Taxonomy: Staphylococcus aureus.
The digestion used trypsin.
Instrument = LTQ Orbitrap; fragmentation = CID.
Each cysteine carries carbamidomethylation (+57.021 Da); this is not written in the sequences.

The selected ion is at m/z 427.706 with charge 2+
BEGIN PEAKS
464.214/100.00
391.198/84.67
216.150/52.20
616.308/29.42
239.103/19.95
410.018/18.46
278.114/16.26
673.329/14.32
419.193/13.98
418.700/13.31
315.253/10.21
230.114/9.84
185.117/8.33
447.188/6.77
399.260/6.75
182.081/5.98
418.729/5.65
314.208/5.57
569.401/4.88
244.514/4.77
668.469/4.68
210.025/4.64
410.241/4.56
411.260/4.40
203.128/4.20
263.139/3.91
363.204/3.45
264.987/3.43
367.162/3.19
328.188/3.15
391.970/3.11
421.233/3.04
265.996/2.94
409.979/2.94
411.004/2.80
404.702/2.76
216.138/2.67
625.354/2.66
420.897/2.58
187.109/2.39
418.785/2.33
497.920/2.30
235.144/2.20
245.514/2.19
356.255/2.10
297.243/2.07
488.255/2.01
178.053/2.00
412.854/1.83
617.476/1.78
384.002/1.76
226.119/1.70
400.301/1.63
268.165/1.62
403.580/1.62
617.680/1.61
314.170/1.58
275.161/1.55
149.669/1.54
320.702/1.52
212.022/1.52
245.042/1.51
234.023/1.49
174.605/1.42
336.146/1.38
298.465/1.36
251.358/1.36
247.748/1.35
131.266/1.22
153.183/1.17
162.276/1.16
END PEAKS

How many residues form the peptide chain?
7 residues in total.

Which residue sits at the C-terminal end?
Tyrosine, Y.

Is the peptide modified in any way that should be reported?
No, none to report.

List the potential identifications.
YNIPQGY
Assignment confidence: highly likely

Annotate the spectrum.
y1 = 182.08, int PQ = 226.12, y2 = 239.10, b2 = 278.11, a3 = 363.20, y3 = 367.16, b3 = 391.20, prec-H2O++ = 418.70, prec-NH3++ = 419.19, y4-NH3 = 447.19, y4 = 464.21, b4 = 488.26, b5 = 616.31, b6 = 673.33

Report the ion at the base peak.
The peak at m/z 464.214 belongs to y4, i.e. the last 4 residues (PQGY), charge 1+.

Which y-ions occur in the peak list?
y1, y2, y3 and y4.

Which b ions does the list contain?
b2, b3, b4, b5 and b6.